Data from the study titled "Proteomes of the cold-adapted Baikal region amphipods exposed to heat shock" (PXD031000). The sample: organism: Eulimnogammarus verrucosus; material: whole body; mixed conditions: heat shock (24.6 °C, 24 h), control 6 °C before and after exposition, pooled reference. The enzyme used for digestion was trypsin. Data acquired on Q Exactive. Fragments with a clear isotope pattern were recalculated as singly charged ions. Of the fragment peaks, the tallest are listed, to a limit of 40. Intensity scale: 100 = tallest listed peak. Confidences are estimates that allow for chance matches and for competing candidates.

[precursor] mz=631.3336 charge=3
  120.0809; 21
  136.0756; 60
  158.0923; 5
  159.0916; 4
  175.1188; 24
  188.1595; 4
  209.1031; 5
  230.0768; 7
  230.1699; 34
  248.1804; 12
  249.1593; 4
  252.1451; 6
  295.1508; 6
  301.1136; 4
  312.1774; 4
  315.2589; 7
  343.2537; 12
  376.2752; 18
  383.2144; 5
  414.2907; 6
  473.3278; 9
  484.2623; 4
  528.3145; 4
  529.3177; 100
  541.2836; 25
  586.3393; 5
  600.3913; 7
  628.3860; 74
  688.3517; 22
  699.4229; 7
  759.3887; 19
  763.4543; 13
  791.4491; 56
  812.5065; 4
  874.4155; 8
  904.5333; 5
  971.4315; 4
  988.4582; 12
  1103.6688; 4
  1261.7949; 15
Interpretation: [TMT6plex]-LADLYVNDAFGTAHR - 0.99
Molecular formula: C82[13C]4H131N22[15N]O25 | Monoisotopic mass: 1890.9791 Da | Explained intensity: 62% | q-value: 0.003 | Measured neutral mass: 1890.979 Da | Stretches of unproven order: L4-V6
Peaks accounted for: 529.32 -> b3+; 136.08 -> immonium Y; 230.17 -> cleaved tag; 541.28 -> y5+; 175.12 -> y1+; 688.35 -> y6+; 120.08 -> immonium F; 759.39 -> y7+; 343.25 -> b1+; 988.46 -> y9+; 874.42 -> y8+; 315.26 -> a1+; 230.08 -> internal ND; 295.15 -> y2-NH3+; 414.29 -> b2+; 158.09 -> y1-NH3+; 383.21 -> y3+; 904.53 -> b6+; 209.10 -> internal AH; 484.26 -> y4+; 971.43 -> y9-NH3+; 301.11 -> internal NDA; 312.18 -> y2+